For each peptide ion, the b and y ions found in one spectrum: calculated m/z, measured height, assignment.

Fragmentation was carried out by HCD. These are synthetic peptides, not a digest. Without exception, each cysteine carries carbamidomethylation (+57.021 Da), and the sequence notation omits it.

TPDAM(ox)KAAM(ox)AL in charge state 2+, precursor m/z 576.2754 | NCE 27
132.102;0.060 [y1]
199.108;0.170 [b2]
203.139;0.170 [y2]
314.135;0.130 [b3]
350.174;0.100 [y3]
385.172;0.090 [b4]
401.692;0.020 [b8^2+]
421.212;0.040 [y4]
475.210;0.270 [b9^2+]
477.225;0.040 [y9^2+]
492.249;0.020 [y5]
510.728;0.570 [b10^2+]
525.752;1.000 [y10^2+]
532.207;0.060 [b5]
620.344;0.090 [y6]
660.302;0.040 [b6]
731.339;0.070 [b7]
767.379;0.110 [y7]
802.376;0.130 [b8]
838.416;0.130 [y8]
949.412;0.120 [b9]
953.443;0.280 [y9]
1020.449;0.040 [b10]
1050.496;0.030 [y10]

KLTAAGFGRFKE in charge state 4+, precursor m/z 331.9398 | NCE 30
148.060;0.340 [y1]
242.186;0.190 [b2]
276.155;0.060 [y2]
318.677;0.250 [y5^2+]
343.234;0.260 [b3]
392.211;0.290 [y6^2+]
414.271;0.540 [b4]
420.722;0.570 [y7^2+]
456.240;0.140 [y8^2+]
525.298;0.040 [b10^2+]
636.346;1.000 [y5]
783.415;0.130 [y6]
840.436;0.180 [y7]

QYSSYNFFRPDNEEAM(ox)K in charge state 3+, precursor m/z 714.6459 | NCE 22
292.129;0.250 [b2]
553.251;0.350 [y9^2+]
626.785;0.500 [y10^2+]
700.319;0.650 [y11^2+]
703.312;0.350 [b11^2+]
757.341;1.000 [y12^2+]
838.872;0.500 [y13^2+]
882.388;0.300 [y14^2+]
925.904;0.900 [y15^2+]
949.393;0.150 [y8]
1007.436;0.100 [y16^2+]

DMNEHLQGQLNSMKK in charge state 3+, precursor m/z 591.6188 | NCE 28
147.113;0.375 [y1]
247.075;0.167 [b2]
275.208;0.083 [y2]
360.707;0.083 [y6^2+]
453.247;0.042 [y8^2+]
463.195;0.042 [b8^2+]
493.280;0.125 [y4]
573.819;0.083 [y10^2+]
607.323;0.292 [y5]
627.219;0.042 [b5]
642.348;0.250 [y11^2+]
706.869;0.167 [y12^2+]
720.407;0.292 [y6]
763.891;1.000 [y13^2+]
829.411;0.083 [y14^2+]
868.362;0.083 [b7]
905.487;0.167 [y8]
925.383;0.042 [b8]
1033.546;0.042 [y9]
1053.442;0.083 [b9]
1146.630;0.042 [y10]

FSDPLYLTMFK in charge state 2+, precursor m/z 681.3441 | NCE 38
147.113;0.450 [y1]
235.108;0.280 [b2]
294.181;1.000 [y2]
350.135;0.170 [b3]
425.222;0.550 [y3]
447.187;0.040 [b4]
506.780;0.100 [y8^2+]
526.269;0.930 [y4]
639.353;0.550 [y5]
802.417;0.990 [y6]
915.501;0.390 [y7]
1012.554;0.600 [y8]
1127.581;0.120 [y9]
1214.613;0.100 [y10]

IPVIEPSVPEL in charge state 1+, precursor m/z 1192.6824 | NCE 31
211.144;0.120 [b2]
310.213;0.510 [b3]
358.197;1.000 [y3]
423.297;0.260 [b4]
457.266;0.130 [y4]
552.339;0.720 [b5]
641.350;0.330 [y6]
736.424;0.130 [b7]
835.492;0.400 [b8]

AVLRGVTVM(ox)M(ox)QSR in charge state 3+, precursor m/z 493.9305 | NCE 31
171.113;0.280 [b2]
175.119;0.380 [y1]
262.151;0.310 [y2]
269.126;0.060 [y4^2+]
342.644;0.370 [y5^2+]
349.221;0.080 [b7^2+]
390.210;0.400 [y3]
392.178;0.120 [y6^2+]
398.756;0.030 [b8^2+]
440.298;0.070 [b4]
442.702;0.040 [y7^2+]
472.273;0.100 [b9^2+]
497.319;0.070 [b5]
537.245;0.740 [y4]
596.388;0.380 [b6]
598.797;0.070 [y10^2+]
655.339;0.800 [y11^2+]
684.280;0.820 [y5]
697.436;1.000 [b7]
704.874;0.080 [y12^2+]
783.349;0.110 [y6]
796.504;0.590 [b8]
884.396;0.070 [y7]
943.539;0.060 [b9]

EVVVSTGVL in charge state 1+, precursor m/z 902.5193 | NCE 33
229.118;0.610 [b2]
231.170;0.040 [y2]
288.192;0.040 [y3]
328.187;1.000 [b3]
389.239;0.040 [y4]
427.255;0.210 [b4]
476.271;0.040 [y5]
514.287;0.060 [b5]
575.340;0.040 [y6]
672.356;0.170 [b7]

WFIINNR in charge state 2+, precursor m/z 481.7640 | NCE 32
175.119;0.060 [y1]
334.155;0.180 [b2]
403.205;0.130 [y3]
447.239;0.020 [b3]
516.289;0.480 [y4]
629.373;1.000 [y5]
776.441;0.660 [y6]